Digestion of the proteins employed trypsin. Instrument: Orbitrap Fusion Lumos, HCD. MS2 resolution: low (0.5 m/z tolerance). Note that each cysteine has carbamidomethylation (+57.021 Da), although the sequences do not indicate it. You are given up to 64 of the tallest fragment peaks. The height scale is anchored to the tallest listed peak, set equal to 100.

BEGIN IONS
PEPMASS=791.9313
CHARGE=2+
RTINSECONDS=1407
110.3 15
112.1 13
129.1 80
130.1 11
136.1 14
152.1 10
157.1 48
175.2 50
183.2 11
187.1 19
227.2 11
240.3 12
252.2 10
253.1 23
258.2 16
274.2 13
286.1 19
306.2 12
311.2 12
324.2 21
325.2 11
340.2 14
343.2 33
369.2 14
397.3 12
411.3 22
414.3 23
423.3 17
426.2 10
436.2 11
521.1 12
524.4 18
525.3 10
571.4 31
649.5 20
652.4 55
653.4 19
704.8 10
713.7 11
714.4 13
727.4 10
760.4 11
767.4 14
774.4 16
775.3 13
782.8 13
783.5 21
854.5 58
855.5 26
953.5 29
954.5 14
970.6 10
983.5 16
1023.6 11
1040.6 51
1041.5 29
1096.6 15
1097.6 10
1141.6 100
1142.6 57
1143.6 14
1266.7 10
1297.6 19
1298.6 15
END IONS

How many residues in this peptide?
15 amino acid residues.

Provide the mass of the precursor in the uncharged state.
1581.848 Da, where the mass equals 2 times (m/z − 1.00728).

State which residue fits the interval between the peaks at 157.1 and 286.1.
The spacing comes out at 129.0. That corresponds to glutamate (E), residue mass 129.0.

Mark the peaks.
175.2: y1+ +R, 274.2: y2+ +V, 411.3: y3+ +H, 524.4: y4+ +L, 652.4: y5+ +K, 767.4: y6+ +D, 854.5: y7+ +S, 953.5: y8+ +V, 1040.6: y9+ +S, 1141.6: y10+ +T, 571.4: y10++, 1297.6: y12+ +GV, 649.5: y12++, 157.1: b2+ +GV, 286.1: b3+ +E, 343.2: b4+ +G, 1023.6: y9-NH3+, 129.1: a2+, 258.2: a3+, 414.3: a5+, 782.8: precursor-H2O++, 653.4: y5+ isotope, 855.5: y7+ isotope, 954.5: y8+ isotope, 1142.6: y10+ isotope, 1298.6: y12+ isotope

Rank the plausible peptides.
1) GVEGVTSVSDKLHVR [near certain]

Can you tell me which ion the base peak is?
The ion y10+ gives the peak at m/z 1141.6; it corresponds to the last 10 residues (TSVSDKLHVR), charge 1+.

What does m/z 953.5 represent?
Peak m/z 953.5 -> y8+: the last 8 residues (VSDKLHVR), charge 1+.

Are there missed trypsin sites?
Missed sites: 1, after K11.